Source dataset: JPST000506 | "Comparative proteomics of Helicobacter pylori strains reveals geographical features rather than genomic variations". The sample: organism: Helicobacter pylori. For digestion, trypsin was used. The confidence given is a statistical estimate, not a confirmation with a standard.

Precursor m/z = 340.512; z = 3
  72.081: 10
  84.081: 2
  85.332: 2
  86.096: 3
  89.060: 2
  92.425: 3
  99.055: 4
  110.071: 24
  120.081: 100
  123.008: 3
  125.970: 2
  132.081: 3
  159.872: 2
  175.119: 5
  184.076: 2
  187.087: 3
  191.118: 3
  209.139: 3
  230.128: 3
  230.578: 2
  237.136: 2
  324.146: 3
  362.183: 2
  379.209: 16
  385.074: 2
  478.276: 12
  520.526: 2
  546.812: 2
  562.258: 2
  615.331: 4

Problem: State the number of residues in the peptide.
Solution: Residues: 8.

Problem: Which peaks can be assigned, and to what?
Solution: y(1) +R at 175.12; y(3) +FG at 379.21; y(4) +V at 478.28; y(5) +H at 615.33; y(3)-NH3 at 362.18; a(2) at 191.12; internal HV-CO at 209.14; internal HV at 237.14; internal WH at 324.15; imm(V) at 72.08; imm(H) at 110.07; imm(F) at 120.08

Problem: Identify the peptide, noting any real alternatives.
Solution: FAWHVFGR, 98%

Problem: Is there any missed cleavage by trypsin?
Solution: It has none.

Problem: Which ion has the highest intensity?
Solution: m/z 120.081 is due to imm(F), that is, the immonium ion of phenylalanine.